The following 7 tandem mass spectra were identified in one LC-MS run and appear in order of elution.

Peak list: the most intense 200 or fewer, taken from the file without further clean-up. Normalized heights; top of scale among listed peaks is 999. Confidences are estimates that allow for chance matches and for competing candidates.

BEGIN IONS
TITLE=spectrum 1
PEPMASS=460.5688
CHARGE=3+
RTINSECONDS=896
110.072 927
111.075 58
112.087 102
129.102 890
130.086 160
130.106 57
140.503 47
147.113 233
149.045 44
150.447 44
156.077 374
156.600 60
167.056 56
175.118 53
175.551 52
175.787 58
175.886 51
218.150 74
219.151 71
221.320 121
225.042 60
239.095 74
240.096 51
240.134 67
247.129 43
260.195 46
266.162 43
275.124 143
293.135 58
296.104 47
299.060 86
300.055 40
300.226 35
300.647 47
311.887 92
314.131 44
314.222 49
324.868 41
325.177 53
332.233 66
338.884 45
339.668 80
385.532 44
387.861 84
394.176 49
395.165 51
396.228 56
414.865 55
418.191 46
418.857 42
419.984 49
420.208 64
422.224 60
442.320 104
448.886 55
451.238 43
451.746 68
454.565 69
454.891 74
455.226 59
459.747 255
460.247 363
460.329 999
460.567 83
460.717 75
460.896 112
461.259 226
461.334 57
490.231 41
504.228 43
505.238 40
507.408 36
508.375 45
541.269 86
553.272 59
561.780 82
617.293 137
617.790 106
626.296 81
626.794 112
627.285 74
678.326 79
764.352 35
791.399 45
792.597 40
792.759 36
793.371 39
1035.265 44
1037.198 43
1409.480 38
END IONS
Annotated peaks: H immonium at 110.072, H immonium isotope at 111.075, y1-H2O at 129.102, y1-NH3 at 130.086, y1-H2O isotope at 130.106, y1 at 147.113, b2-H2O at 240.134, y2-H2O at 266.162, y6^2 at 339.668, int. HGEA at 395.165, b7^2 at 420.208, precursor-H2O^3 at 454.565, precursor-NH3^3 at 454.891, precursor-NH3^3 isotope at 455.226, precursor^3 at 460.567, y9^2 at 505.238, y5 at 541.269, y10-NH3^2 at 553.272, y10^2 at 561.780, b11^2 at 617.293, b11^2 isotope at 617.790, y11^2 at 626.296, y11^2 isotope at 626.794, y6 at 678.326
Best hit: KELGHHHGEAHK
Assignment confidence: 99%
Precursor mass error: -0.6 ppm; Protein's organism: Homo sapiens

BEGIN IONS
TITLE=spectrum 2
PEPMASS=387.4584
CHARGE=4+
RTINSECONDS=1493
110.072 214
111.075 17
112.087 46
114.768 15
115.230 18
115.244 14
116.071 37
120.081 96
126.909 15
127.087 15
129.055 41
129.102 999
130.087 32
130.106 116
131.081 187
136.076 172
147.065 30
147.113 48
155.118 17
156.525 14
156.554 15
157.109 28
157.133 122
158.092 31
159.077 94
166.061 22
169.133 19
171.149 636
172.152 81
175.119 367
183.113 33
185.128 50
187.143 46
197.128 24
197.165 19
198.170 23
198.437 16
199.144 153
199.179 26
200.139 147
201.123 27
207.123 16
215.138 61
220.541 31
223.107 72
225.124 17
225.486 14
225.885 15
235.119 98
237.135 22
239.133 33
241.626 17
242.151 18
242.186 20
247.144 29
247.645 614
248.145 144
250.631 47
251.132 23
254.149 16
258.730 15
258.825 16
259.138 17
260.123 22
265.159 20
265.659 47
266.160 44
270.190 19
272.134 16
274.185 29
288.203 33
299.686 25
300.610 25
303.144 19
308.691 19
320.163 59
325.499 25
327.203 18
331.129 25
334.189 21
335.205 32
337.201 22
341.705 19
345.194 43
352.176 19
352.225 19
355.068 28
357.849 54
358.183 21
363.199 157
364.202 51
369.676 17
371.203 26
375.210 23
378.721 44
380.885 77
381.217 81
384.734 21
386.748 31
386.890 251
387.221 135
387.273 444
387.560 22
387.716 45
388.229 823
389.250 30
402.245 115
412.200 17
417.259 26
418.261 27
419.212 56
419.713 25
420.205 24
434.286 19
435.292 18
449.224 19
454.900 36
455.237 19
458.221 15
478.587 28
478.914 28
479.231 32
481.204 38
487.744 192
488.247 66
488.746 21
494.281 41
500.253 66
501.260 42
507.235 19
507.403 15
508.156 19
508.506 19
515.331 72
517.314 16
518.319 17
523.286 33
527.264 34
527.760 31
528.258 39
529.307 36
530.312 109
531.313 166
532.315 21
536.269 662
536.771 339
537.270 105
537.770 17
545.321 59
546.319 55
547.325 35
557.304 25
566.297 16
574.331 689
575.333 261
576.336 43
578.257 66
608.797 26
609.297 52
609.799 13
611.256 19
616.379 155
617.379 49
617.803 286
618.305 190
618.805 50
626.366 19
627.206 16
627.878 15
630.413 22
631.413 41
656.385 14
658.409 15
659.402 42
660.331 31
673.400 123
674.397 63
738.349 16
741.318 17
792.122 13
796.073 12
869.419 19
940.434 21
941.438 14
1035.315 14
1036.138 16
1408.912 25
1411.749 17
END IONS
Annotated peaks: H immonium at 110.072, H immonium isotope at 111.075, R-NH3 immonium at 112.087, Y immonium at 136.076, y1-H2O at 157.109, a2 at 157.133, y1-NH3 at 158.092, y1 at 175.119, b2 at 185.128, y3-NH3^2 at 239.133, y3^2 at 247.645, y3^2 isotope at 248.145, y7^3 at 325.499, int. PHV at 334.189, y8^3 at 357.849, y8^3 isotope at 358.183, int. AKY at 363.199, int. AKY isotope at 364.202, y5^2 at 369.676, y9^3 at 412.200, y6^2 at 419.212, y6^2 isotope at 419.713, y10^3 at 454.900, y10^3 isotope at 455.237, y11^3 at 478.587, y7-NH3^2 at 479.231, int. HVED at 481.204, y7^2 at 487.744, y7^2 isotope at 488.247, y7^2 2nd isotope at 488.746, y3 at 494.281, b9^2 at 527.264, y8^2 at 536.269, y8^2 isotope at 536.771, y8^2 2nd isotope at 537.270, y8^2 3rd isotope at 537.770, int. PHVED at 578.257, b10^2 at 608.797, y9-NH3^2 at 609.297, y9-NH3^2 isotope at 609.799, y9^2 at 617.803, y9^2 isotope at 618.305, y9^2 2nd isotope at 618.805, y5 at 738.349, int. PHVEDY at 741.318
Best hit: IAKYPHVEDYRR
Assignment confidence: 99%
Precursor mass error: -0.5 ppm; Protein's organism: Homo sapiens
Apparently also in the isolation window: SATLQVR/2 at m/z 387.73, with b2 at 159.077, b3 at 260.123, y2 at 274.185, y3 at 402.245, y4 at 515.331, y5 at 616.379

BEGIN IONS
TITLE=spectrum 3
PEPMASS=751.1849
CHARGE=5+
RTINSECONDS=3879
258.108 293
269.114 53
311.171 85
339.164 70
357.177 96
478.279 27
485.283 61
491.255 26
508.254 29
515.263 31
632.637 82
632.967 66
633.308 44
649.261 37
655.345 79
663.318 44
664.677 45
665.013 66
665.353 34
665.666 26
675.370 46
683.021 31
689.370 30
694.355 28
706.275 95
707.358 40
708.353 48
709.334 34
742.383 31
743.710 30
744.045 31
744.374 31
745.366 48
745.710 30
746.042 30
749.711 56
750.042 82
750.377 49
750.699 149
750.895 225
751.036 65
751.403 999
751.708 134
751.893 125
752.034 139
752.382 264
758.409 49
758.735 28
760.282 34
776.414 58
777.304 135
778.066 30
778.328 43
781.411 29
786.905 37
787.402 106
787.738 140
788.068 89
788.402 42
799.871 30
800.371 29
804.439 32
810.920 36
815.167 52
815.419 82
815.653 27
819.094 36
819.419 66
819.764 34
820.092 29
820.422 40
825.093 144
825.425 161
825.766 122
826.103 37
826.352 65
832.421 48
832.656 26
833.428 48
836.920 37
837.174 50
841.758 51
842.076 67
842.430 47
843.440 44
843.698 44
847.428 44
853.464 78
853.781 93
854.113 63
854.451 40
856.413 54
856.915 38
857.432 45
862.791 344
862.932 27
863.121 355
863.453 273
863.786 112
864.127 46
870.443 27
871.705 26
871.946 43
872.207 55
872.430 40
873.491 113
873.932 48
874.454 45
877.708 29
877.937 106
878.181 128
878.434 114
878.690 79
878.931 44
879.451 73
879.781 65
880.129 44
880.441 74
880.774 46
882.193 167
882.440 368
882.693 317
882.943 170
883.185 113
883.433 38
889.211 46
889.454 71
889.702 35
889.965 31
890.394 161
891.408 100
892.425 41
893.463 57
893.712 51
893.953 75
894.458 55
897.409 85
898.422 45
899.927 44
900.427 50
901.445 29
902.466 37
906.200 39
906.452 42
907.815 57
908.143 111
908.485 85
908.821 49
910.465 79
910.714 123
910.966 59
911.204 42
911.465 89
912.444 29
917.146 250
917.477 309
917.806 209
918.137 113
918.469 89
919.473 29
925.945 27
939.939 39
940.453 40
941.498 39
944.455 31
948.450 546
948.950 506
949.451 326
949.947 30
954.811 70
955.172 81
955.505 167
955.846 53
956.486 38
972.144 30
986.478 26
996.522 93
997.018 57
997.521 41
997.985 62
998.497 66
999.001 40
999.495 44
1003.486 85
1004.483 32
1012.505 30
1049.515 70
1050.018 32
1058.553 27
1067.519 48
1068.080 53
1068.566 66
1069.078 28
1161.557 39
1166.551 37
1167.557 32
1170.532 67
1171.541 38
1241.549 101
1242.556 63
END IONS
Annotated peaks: y2 at 269.114, y5 at 649.261, y6 at 706.275, y7-NH3 at 760.282, y7 at 777.304, b23^3 at 825.093, b23^3 isotope at 825.425, b23^3 2nd isotope at 825.766, b23^3 3rd isotope at 826.103, b24^3 at 862.791, b24^3 isotope at 863.121, b24^3 2nd isotope at 863.453, b24^3 3rd isotope at 863.786, y8 at 890.394, b25^3 at 917.146, b25^3 isotope at 917.477, b25^3 2nd isotope at 917.806, b25^3 3rd isotope at 918.137, y9 at 1003.486, y9 isotope at 1004.483, b20^2 at 1068.080, y10 at 1166.551, y10 isotope at 1167.557
Best hit: LLGSDRVVVLESRPTENPTAHSNLYILAGHENSY
Assignment confidence: 90%
Precursor mass error: -2.2 ppm; Protein's organism: Homo sapiens

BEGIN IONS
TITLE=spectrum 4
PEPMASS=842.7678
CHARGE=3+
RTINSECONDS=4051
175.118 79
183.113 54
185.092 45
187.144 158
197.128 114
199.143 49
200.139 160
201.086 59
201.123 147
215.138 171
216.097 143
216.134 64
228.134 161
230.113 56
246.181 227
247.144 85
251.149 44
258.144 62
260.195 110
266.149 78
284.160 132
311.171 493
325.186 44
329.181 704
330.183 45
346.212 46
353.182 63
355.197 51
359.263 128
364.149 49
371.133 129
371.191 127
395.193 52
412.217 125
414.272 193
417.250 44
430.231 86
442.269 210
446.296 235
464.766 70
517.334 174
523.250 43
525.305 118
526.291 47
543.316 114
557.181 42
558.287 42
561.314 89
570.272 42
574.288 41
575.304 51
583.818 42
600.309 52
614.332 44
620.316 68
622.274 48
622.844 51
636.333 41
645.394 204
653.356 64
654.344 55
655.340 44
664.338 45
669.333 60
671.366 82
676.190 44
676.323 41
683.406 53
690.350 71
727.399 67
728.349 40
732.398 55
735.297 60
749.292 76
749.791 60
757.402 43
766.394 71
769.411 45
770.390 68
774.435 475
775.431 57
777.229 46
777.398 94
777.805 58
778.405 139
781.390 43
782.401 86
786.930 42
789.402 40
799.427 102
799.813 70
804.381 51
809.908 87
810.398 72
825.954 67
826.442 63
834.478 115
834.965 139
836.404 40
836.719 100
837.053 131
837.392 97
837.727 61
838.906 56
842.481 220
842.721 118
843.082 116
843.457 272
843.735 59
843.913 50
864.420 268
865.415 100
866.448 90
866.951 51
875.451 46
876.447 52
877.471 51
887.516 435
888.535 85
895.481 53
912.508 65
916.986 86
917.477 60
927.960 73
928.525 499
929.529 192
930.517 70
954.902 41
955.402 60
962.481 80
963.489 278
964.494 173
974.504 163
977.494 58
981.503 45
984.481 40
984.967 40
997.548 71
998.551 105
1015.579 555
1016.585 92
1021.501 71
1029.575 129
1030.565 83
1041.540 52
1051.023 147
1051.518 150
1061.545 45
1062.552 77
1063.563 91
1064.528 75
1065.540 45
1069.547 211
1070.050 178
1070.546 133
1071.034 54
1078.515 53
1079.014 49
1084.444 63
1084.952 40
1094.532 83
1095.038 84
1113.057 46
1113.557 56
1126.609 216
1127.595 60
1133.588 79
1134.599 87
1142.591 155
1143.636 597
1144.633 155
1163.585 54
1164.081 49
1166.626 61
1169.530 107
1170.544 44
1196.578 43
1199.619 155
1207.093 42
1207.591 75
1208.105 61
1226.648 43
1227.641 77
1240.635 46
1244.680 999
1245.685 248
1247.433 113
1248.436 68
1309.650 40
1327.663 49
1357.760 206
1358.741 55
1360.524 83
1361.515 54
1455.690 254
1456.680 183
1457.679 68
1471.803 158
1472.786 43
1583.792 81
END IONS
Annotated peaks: y1 at 175.118, b2-H2O at 183.113, b2 at 201.123, b3-H2O at 284.160, b4-H2O at 371.191, y5 at 561.314, b7-H2O at 654.344, y6 at 690.350, y13^2 at 728.349, b15^2 at 782.401, y8 at 864.420, b17-H2O^2 at 866.448, b17-H2O^2 isotope at 866.951, b17^2 at 875.451, y17^2 at 927.960, y9 at 963.489, y9 isotope at 964.494, y18^2 at 977.494, y10 at 1064.528, y10 isotope at 1065.540, y20^2 at 1069.547, y20^2 isotope at 1070.050, y20^2 2nd isotope at 1070.546, y21^2 at 1113.057, y21^2 isotope at 1113.557, y22^2 at 1163.585, y22^2 isotope at 1164.081, y23^2 at 1207.093, y23^2 isotope at 1207.591, y13 at 1455.690, y13 isotope at 1456.680, y13 2nd isotope at 1457.679, y14 at 1583.792
Best hit: ISTSPSVALSKPYMTVSSEFPAAR
Assignment confidence: 99%
Precursor mass error: -0.8 ppm; Protein's organism: Homo sapiens
Apparently also in the isolation window: ITNLTQQLEQASIVK/2 at m/z 843.47, with b2 at 215.138, y2 at 246.181, b3 at 329.181, y3 at 359.263, y4 at 446.296, y5 at 517.334, b5 at 543.316, y6 at 645.394, b6 at 671.366, y7 at 774.435, b7 at 799.427, y8 at 887.516, b8 at 912.508, y9 at 1015.579, y10 at 1143.636, y11 at 1244.680, y12 at 1357.760, y13 at 1471.803

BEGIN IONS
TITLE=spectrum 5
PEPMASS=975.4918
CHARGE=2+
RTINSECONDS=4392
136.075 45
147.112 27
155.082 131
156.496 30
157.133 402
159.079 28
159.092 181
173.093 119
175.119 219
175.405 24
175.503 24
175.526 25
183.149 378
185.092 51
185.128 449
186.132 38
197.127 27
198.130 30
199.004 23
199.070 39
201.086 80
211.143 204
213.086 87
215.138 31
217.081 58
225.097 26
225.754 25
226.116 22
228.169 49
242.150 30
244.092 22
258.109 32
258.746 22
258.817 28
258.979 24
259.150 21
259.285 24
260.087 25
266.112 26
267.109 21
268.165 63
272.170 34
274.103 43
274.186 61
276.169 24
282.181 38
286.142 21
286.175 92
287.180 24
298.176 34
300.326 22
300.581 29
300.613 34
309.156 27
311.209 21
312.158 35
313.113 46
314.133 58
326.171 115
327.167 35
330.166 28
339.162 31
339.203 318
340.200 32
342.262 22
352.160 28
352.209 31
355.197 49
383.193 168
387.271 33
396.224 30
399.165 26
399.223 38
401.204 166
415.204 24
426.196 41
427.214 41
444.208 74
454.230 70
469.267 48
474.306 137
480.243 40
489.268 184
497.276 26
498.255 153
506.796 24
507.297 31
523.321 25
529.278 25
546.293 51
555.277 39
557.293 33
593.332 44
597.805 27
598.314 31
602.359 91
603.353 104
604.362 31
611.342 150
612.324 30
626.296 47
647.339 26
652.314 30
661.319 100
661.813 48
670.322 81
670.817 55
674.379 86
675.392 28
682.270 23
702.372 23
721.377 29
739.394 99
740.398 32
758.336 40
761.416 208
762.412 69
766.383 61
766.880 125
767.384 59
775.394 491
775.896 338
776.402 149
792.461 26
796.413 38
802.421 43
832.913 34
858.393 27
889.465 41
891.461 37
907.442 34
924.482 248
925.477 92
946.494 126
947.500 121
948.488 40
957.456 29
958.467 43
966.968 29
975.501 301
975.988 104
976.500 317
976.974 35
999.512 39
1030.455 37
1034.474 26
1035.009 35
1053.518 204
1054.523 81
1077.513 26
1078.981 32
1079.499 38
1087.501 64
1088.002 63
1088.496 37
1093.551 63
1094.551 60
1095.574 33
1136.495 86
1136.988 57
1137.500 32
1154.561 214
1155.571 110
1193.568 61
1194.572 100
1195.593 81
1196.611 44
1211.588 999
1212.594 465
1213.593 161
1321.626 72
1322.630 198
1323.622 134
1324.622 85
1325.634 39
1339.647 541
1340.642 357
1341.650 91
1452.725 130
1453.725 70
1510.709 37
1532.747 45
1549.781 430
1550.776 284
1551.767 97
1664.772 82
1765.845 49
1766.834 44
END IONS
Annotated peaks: Y immonium at 136.075, a2 at 157.133, int. AE-CO at 173.093, y1 at 175.119, int. PI-CO at 183.149, int. DP-CO at 185.092, b2 at 185.128, b2 isotope at 186.132, int. LT-H2O at 197.127, int. TD-H2O at 199.070, int. AE at 201.086, int. PI at 211.143, int. DP at 213.086, int. LT at 215.138, int. TD at 217.081, int. IQ at 242.150, b3-H2O at 268.165, y2 at 274.186, b3 at 286.175, b3 isotope at 287.180, int. TDP at 314.133, int. DPI at 326.171, int. LTD at 330.166, int. PIQ at 339.203, b4-H2O at 383.193, y3 at 387.271, int. PIQG at 396.224, b4 at 401.204, int. LTDP at 427.214, int. DPIQ at 454.230, y4 at 474.306, b5-H2O at 480.243, b5 at 498.255, b6-H2O at 593.332, y5 at 603.353, y5 isotope at 604.362, b6 at 611.342, y12-H2O^2 at 661.319, y12^2 at 670.322, y12^2 isotope at 670.817, y6 at 674.379, b7-H2O at 721.377, b7 at 739.394, b7 isotope at 740.398, y7 at 761.416, y14-H2O^2 at 766.383, y14-NH3^2 at 766.880, y14-NH3^2 isotope at 767.384, y14^2 at 775.394, y14^2 isotope at 775.896, y14^2 2nd isotope at 776.402, b8 at 796.413, y15^2 at 832.913, y8-NH3 at 907.442, y8 at 924.482, y8 isotope at 925.477, precursor-NH3^2 at 966.968, y9 at 1053.518, y9 isotope at 1054.523, y10 at 1154.561, y10 isotope at 1155.571, y11-H2O at 1193.568, y11-NH3 at 1194.572, y11 at 1211.588, y11 isotope at 1212.594, y11 2nd isotope at 1213.593, y12-H2O at 1321.626, y12-NH3 at 1322.630, y12-NH3 isotope at 1323.622, y12-NH3 2nd isotope at 1324.622, y12-NH3 3rd isotope at 1325.634, y12 at 1339.647, y12 isotope at 1340.642, y12 2nd isotope at 1341.650, y13 at 1452.725, y13 isotope at 1453.725, y14-NH3 at 1532.747, y14 at 1549.781, y14 isotope at 1550.776, y14 2nd isotope at 1551.767, y16 at 1765.845, y16 isotope at 1766.834
Best hit: ALTDPIQGTEYSAESLVR
Assignment confidence: 99%
Precursor mass error: -2.6 ppm; Protein's organism: Homo sapiens

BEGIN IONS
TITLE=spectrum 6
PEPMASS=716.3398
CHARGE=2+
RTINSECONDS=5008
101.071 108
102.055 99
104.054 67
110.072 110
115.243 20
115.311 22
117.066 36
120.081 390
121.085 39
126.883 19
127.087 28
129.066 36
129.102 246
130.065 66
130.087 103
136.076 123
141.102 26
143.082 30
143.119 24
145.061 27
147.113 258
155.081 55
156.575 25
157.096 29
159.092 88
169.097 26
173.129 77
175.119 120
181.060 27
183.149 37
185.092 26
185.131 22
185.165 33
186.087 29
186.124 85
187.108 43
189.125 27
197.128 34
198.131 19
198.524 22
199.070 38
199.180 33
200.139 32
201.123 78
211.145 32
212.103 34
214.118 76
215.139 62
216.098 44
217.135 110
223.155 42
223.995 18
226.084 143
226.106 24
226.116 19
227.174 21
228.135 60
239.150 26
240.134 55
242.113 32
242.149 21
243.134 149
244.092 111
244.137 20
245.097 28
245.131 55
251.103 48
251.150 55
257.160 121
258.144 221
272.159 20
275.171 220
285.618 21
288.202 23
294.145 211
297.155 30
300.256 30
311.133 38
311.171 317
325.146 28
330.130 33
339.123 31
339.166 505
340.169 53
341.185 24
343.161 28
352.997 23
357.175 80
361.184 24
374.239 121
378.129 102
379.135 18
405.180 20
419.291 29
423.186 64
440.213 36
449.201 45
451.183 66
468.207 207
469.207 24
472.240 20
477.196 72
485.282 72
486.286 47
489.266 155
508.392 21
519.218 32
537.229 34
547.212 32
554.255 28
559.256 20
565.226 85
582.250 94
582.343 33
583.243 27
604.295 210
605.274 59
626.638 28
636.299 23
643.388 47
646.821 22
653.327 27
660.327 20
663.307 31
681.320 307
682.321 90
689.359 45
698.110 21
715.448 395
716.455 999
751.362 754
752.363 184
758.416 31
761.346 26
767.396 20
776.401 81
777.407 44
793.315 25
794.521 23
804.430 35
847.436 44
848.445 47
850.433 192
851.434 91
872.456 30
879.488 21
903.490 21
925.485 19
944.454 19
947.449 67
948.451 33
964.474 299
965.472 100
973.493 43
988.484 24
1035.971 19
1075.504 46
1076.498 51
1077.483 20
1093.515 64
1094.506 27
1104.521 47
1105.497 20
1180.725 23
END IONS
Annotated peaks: Q immonium at 101.071, E immonium at 102.055, F immonium at 120.081, F immonium isotope at 121.085, y1-H2O at 129.102, y1-NH3 at 130.087, y1 at 147.113, int. NV-CO at 186.124, int. NL-CO at 200.139, int. NV at 214.118, int. LE-CO at 215.139, int. EN-CO at 216.098, b2 at 226.084, int. NL at 228.135, int. LE at 243.134, int. EN at 244.092, int. LE isotope at 244.137, int. EN isotope at 245.097, y2-H2O at 257.160, y2-NH3 at 258.144, y2 at 275.171, a3 at 311.171, int. DDV at 330.130, b3 at 339.166, b3 isotope at 340.169, int. ENV at 343.161, int. NLE at 357.175, y3 at 374.239, int. FDD at 378.129, int. FDD isotope at 379.135, a4 at 440.213, b4-NH3 at 451.183, b4 at 468.207, b4 isotope at 469.207, y4-NH3 at 472.240, int. VFDD at 477.196, y4 at 489.266, a5 at 554.255, b5-NH3 at 565.226, b5 at 582.250, y5 at 604.295, a6 at 653.327, b6-H2O at 663.307, b6 at 681.320, b6 isotope at 682.321, y6 at 751.362, y6 isotope at 752.363, y7 at 850.433, y7 isotope at 851.434, y8-NH3 at 947.449, y8-NH3 isotope at 948.451, y8 at 964.474, y8 isotope at 965.472, y9-H2O at 1075.504, y9-NH3 at 1076.498, y9 at 1093.515
Best hit: (pyro)-QNLENVFDDVQK
Assignment confidence: 99%
Precursor mass error: -1.9 ppm; Protein's organism: Homo sapiens
Apparently also in the isolation window: MLLDPM(ox)GGIVMTNDGNAILR/3 at m/z 716.36, with y1 at 175.119, b2 at 245.131, y2 at 288.202, y6 at 643.388, y7 at 758.416, y8 at 872.456, b9 at 944.454

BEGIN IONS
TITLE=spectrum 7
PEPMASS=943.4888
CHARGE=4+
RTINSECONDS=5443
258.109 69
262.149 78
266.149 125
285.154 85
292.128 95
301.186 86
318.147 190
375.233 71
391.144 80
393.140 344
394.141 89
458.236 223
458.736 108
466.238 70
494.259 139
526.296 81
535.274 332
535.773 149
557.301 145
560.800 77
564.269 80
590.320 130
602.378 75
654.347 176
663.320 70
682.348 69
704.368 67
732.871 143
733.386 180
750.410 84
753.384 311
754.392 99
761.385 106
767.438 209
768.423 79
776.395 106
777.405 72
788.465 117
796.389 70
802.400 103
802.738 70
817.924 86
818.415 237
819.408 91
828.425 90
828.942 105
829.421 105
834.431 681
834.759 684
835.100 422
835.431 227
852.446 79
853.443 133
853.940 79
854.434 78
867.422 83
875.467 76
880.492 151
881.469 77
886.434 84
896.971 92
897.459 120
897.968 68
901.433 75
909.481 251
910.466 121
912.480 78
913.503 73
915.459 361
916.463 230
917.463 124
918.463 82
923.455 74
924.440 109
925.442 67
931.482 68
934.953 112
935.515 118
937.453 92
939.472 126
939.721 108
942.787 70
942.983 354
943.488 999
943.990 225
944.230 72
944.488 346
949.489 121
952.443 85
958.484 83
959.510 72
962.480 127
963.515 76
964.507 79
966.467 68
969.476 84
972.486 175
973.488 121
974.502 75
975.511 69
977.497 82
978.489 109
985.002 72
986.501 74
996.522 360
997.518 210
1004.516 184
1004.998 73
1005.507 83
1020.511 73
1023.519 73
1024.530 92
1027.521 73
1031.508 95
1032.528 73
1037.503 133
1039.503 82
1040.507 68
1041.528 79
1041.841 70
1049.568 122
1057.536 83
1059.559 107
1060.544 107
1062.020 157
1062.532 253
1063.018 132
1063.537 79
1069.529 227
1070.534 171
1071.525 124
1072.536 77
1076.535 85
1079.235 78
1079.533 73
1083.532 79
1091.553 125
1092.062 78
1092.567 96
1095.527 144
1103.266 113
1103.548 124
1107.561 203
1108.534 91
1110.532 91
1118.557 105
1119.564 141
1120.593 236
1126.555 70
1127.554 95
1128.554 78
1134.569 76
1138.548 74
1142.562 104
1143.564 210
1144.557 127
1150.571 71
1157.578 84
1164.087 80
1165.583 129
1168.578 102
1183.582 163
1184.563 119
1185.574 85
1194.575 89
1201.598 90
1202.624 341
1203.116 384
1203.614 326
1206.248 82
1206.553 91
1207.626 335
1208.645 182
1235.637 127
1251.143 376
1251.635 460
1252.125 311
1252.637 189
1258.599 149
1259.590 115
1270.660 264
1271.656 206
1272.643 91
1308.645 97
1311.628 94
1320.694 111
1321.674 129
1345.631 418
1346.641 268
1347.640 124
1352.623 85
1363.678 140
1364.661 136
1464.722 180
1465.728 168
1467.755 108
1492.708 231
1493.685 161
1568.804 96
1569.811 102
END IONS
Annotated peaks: int. PPA at 266.149, b3 at 285.154, int. TSSD at 391.144, int. PPALD at 494.259, b6 at 526.296, y4 at 602.378, b7 at 654.347, y12^2 at 682.348, y13^2 at 732.871, b8-NH3 at 750.410, b8 at 767.438, y6 at 788.465, y15^2 at 817.924, y24^3 at 834.431, y24^3 isotope at 834.759, y24^3 2nd isotope at 835.100, y24^3 3rd isotope at 835.431, y16^2 at 853.443, y16^2 isotope at 853.940, y16^2 2nd isotope at 854.434, y17^2 at 896.971, y19^2 at 1004.516, y8 at 1049.568, y20^2 at 1062.020, y21^2 at 1118.557, y23^2 at 1202.624, y23^2 isotope at 1203.116, y23^2 2nd isotope at 1203.614, y10 at 1235.637, y24^2 at 1251.143, y24^2 isotope at 1251.635, b13 at 1270.660, b13 isotope at 1271.656, y25^2 at 1308.645, y12 at 1363.678, y13 at 1464.722, y13 isotope at 1465.728
Best hit: VGQAGLQLLTSSDPPALDSQSAGITGADANFSVWIKR
Assignment confidence: 90%
Precursor mass error: -0.4 ppm; Protein's organism: Homo sapiens

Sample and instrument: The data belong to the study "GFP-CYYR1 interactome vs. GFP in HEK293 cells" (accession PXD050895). Organism(s): Homo sapiens. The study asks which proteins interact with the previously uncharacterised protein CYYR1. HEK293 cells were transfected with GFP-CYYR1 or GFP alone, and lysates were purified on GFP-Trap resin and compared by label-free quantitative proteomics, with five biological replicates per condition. Experimental condition: strain: HEK293; material: cell lysate; extract: GFP-Trap affinity pull-down. Digestion enzyme: trypsin. Peptides were fragmented with HCD and the spectra were recorded on Q Exactive HF-X.